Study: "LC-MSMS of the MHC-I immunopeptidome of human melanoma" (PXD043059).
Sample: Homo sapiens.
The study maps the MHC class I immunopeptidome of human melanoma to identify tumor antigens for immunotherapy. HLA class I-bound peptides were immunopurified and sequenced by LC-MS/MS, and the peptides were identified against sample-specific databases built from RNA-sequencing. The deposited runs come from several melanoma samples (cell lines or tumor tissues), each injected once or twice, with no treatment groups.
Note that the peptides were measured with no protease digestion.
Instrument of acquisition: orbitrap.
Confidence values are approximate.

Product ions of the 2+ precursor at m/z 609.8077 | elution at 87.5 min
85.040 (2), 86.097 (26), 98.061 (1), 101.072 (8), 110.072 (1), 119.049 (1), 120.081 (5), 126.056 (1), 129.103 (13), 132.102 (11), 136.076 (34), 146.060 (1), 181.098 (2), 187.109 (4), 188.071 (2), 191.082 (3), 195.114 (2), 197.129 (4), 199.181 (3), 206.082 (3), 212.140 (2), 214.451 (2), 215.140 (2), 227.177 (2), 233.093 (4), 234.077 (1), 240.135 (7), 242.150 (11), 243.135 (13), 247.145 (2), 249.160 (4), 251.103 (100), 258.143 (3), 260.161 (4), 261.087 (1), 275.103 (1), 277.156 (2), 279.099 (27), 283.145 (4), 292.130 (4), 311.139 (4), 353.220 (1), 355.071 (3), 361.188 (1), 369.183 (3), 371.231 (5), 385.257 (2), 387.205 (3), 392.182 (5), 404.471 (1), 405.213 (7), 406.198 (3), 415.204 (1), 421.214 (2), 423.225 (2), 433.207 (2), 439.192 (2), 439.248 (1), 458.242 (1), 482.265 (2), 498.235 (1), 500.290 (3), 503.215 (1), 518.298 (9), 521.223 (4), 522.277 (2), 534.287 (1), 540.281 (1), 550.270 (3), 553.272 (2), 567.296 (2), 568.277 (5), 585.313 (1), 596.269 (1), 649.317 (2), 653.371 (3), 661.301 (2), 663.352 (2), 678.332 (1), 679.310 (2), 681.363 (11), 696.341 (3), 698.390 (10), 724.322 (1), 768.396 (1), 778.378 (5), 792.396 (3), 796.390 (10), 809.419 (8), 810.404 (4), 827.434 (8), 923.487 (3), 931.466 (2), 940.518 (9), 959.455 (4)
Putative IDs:
1. DYLEKFYQL [0.99]
Modifications: none; Formula: C59H83N11O17; Calculated monoisotopic mass: 1217.5968 Da; Share of listed intensity explained: 77%; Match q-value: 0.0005; From protein: Neutrophil collagenase (MMP8, P22894); Location: 35-43; Protein's organism: Homo sapiens; Measured neutral mass: 1217.601 Da; Order not shown by the fragments: D1-Y2
Matched peaks:
251.103 a2+
136.076 immonium Y
279.099 b2+
86.097 immonium L/I
243.135 y2-NH3+
132.102 y1+
681.363 y5-NH3+
242.150 y2-H2O+
698.390 y5+
796.390 b6+
940.518 y7+
518.298 int LEKF
809.419 y6-H2O+
827.434 y6+
101.072 immonium Q
240.135 int EK-H2O
405.213 y6-H2O++
392.182 b3+
120.081 immonium F
778.378 b6-H2O+
371.231 int LEK
568.277 int EKFY
959.455 b7+
521.223 b4+
810.404 y6-NH3+
292.130 int YQ
249.160 int YL-CO
283.145 int FY-CO
311.139 int FY
260.161 y2+
258.143 int EK
923.487 y7-NH3+
406.198 y3-NH3+
567.296 int KFYQ
423.225 y3+
553.272 y4-NH3+
277.156 int YL
649.317 b5+
768.396 a6+
503.215 b4-H2O+
261.087 b2-H2O+
353.220 int LEK-H2O